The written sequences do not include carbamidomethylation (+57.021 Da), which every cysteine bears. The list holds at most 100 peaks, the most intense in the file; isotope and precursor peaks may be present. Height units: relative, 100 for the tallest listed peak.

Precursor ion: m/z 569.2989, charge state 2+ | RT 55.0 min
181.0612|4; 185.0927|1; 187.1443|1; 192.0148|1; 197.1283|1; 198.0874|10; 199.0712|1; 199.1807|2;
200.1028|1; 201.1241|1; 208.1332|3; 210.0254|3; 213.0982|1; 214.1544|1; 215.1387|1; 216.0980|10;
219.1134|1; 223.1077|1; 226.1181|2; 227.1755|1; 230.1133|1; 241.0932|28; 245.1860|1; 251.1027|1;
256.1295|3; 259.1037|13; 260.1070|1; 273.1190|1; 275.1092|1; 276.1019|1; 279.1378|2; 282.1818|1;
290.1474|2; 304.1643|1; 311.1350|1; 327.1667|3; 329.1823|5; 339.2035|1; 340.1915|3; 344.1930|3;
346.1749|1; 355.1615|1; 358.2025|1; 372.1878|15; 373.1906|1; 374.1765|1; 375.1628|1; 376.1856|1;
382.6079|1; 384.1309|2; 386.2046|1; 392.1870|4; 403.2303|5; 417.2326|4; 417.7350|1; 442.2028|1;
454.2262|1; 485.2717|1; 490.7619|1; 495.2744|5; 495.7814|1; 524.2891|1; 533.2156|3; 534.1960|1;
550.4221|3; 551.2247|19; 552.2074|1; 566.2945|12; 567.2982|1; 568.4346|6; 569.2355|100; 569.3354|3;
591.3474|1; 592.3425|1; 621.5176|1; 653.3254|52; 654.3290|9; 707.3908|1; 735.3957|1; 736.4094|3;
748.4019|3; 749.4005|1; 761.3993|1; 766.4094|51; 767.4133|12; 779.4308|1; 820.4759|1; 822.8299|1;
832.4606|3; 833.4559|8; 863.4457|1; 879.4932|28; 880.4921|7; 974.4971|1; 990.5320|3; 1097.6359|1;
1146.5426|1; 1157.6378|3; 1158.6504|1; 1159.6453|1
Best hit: [Carbamyl]-SQLLSYIDR, confident
Modified residues: carbamylation on the N-terminus
Chemical formula: C49H80N14O17
Precursor error: +0.6 ppm
Explained intensity: 52%
Protein: DNA replication licensing factor MCM7 (MCM7, P33993)
Location: 388-396
Organism: Homo sapiens
Measured neutral mass: 1136.583 Da
Assignments: int. LL-CO 199.1807, int. LS 201.1241, int. SY-CO 223.1077, int. LL 227.1755, b2-H2O 241.0932, int. SY 251.1027, b2 259.1037, b2 13C 260.1070, y2-NH3 273.1190, y2 290.1474, y5++ 327.1667, a3 344.1930, b3-NH3 355.1615, b3 372.1878, b3 13C 373.1906, y3-NH3 386.2046, y3 403.2303, b4 485.2717, y8-H2O++ 495.2744, y4 566.2945, y4 13C 567.2982, y5 653.3254, y5 13C 654.3290, y6-H2O 748.4019, y6-H2O 13C 749.4005, y6 766.4094, y6 13C 767.4133, y7 879.4932, y7 13C 880.4921, y8-NH3 990.5320

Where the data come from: Origin (species): Homo sapiens. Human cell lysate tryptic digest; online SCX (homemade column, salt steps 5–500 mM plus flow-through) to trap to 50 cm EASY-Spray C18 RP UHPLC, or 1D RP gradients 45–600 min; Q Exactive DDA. Conditions of this sample: run type: fraction series; material: cell lysate tryptic digest; method: 2D SCX-RP UHPLC-MS/MS, short gradients; fraction: SCX flow-through. Proteins were subjected to digestion with trypsin. The method of fragmentation was HCD.